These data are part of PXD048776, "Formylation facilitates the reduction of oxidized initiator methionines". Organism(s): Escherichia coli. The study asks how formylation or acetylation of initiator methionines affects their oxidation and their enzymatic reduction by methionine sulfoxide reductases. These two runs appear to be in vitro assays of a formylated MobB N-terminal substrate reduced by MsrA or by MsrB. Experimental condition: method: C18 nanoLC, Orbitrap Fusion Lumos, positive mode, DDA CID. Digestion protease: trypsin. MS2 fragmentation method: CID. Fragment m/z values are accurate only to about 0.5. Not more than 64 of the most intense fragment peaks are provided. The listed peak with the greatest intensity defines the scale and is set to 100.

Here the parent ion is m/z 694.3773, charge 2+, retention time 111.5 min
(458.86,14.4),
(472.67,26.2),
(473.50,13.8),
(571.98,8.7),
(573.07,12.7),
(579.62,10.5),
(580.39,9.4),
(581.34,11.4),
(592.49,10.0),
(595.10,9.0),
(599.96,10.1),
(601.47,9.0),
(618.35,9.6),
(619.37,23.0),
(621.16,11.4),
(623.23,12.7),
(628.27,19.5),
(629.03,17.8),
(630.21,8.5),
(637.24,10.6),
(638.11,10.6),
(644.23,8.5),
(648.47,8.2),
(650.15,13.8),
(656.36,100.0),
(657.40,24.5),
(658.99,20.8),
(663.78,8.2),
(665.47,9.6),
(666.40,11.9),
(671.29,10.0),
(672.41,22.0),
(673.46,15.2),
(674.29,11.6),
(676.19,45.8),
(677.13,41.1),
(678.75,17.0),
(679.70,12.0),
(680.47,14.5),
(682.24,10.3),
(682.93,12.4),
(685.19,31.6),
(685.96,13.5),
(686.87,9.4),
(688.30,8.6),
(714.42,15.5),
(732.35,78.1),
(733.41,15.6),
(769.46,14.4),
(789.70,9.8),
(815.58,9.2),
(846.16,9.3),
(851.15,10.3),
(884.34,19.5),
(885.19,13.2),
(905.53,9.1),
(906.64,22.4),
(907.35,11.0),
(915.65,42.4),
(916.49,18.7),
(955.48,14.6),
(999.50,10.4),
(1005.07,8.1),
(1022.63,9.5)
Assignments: 656.36 y7 | 769.46 y8 | 955.48 y10 | 619.37 b6 | 732.35 b7 | 999.50 b10 | 714.42 b7-H2O | 685.19 prec-H2O^2 | 657.40 y7 isotope | 733.41 b7 isotope
Ranking:
  SFVVADIPGLIEGA (prob. 70%)
  other (prob. 30%)